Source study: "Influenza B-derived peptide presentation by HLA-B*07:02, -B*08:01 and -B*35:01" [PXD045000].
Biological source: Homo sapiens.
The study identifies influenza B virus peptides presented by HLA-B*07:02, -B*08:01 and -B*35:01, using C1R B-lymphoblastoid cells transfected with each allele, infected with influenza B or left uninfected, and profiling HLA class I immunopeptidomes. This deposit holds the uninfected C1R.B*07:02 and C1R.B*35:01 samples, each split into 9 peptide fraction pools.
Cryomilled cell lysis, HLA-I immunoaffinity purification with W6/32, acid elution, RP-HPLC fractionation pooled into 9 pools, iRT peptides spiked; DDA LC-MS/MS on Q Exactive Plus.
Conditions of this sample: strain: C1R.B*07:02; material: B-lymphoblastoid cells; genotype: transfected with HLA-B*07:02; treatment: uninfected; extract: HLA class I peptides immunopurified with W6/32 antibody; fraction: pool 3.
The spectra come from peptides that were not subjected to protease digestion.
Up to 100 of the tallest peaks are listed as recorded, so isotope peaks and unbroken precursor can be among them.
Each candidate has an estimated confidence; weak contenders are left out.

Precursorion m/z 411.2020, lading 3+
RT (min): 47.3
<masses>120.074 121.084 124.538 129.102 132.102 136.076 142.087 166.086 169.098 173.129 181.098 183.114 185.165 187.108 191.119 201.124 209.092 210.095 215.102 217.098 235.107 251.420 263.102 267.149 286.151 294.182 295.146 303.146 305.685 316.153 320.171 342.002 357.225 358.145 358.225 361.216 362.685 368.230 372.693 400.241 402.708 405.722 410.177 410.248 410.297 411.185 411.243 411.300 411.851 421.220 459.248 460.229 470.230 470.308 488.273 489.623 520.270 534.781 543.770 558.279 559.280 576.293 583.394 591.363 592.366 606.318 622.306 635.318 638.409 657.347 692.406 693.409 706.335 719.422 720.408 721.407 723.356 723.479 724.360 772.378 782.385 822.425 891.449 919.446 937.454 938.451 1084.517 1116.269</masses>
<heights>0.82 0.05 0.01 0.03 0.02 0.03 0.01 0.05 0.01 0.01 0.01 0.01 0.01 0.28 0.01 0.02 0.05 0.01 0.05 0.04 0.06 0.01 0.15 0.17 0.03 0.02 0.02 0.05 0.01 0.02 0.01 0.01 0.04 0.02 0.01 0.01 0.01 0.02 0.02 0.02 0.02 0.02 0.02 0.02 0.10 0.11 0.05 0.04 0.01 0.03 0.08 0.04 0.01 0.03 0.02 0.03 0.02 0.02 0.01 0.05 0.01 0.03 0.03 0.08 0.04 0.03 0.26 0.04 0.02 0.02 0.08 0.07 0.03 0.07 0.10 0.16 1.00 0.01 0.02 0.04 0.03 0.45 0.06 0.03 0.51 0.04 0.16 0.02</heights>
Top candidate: FFDVTYRHF
Probability: 99%
Elemental formula: C61H78N14O14 | Theoretical neutral mass: 1230.5822 Da | Mass error: +1.6 ppm | Intensity explained: 57% | Taxon: Homo sapiens | Residues whose order the peaks leave open: none
What each peak is: y1 (166.09), y2 (303.15), y3 (459.25), y4 (622.31), y5 (723.36), y6 (822.43), y7 (937.45), y8 (1084.52), b2 (295.15), y5-NH3 (706.34), y6-H2O²⁺ (402.71), y7-H2O (919.45), y7-H2O²⁺ (460.23), a2 (267.15), int VT-CO (173.13), int VT-H2O (183.11), int DV-CO (187.11), int VT (201.12), int DV (215.10), int FD-CO (235.11), int FD (263.10), int DVT (316.15), int YR (320.17), int TYR (421.22), int TYRH (558.28), immonium Y (136.08), int TYRH+i (559.28), y5+i (724.36), y7+i (938.45)